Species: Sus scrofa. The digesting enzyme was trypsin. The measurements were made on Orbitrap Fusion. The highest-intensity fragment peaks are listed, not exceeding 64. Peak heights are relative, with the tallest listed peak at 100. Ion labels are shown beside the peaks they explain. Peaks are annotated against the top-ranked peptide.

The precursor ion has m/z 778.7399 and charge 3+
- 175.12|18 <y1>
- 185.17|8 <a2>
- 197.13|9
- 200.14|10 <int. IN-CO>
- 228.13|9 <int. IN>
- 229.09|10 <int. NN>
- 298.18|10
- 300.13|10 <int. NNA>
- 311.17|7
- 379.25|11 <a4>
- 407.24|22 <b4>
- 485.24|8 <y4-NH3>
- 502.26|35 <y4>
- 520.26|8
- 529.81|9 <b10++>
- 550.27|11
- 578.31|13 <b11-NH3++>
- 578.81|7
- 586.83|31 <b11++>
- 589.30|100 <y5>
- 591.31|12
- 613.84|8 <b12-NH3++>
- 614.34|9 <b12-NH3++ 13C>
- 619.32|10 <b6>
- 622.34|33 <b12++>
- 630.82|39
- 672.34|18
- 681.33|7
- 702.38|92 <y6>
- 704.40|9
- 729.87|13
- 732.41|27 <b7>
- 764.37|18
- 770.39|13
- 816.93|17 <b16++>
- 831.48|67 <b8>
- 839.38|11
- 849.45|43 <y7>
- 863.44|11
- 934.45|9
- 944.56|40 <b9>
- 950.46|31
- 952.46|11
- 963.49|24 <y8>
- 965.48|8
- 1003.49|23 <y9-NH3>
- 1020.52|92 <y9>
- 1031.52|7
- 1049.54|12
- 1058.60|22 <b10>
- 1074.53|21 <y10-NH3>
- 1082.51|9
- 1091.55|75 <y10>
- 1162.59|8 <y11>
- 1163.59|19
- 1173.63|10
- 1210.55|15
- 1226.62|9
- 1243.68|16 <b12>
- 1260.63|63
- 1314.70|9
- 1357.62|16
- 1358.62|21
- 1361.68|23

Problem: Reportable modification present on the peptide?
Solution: Nope.

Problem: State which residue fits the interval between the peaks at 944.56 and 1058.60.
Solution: The peaks are 114.04 apart, matching asparagine (N) with residue mass 114.04.

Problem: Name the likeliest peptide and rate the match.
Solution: {"VIGHPDIVINNAAGNFISPTER": "90%"}
Probable second peptide in the scan: VPTPNVSVVDLTC[+58.0055]R (2+), giving b2 197.13 | b3 298.18 | y7 863.44 | y8 950.46 | y9 1049.54 | y11 1260.63 | y12 1361.68